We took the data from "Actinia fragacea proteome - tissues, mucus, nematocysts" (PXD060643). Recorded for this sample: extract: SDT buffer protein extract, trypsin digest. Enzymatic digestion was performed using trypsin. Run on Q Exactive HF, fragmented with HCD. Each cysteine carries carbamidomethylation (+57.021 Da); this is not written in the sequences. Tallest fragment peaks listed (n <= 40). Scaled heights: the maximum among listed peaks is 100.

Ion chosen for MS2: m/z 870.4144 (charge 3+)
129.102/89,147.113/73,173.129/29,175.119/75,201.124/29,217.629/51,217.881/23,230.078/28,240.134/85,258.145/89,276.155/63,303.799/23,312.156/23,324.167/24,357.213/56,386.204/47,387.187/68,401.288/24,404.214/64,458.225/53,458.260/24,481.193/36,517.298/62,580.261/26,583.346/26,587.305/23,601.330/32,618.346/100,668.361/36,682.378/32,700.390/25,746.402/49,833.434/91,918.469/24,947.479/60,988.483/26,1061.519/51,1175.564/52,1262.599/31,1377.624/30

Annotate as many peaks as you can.
147.113 is y1 +K; 276.155 is y2 +E; 404.214 is y3 +Q; 517.298 is y4 +L; 618.346 is y5 +T; 746.402 is y6 +Q; 833.434 is y7 +S; 947.479 is y8 +N; 1061.519 is y9 +N; 1175.564 is y10 +N; 1262.599 is y11 +S; 1377.624 is y12 +D; 258.145 is b2 +EK; 357.213 is b3 +V; 458.260 is b4 +T; 587.305 is b5 +E; 700.390 is b6 +L; 918.469 is b8 +SM; 129.102 is y1-H2O; 386.204 is y3-H2O; 387.187 is y3-NH3; 240.134 is b2-H2O; 682.378 is b6-H2O; 173.129 is internal VT-CO; 201.124 is internal VT; 230.078 is internal ND

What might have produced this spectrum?
EKVTELSMSLNDSNNNSQTLQEK
ID confidence: fairly confident, 90%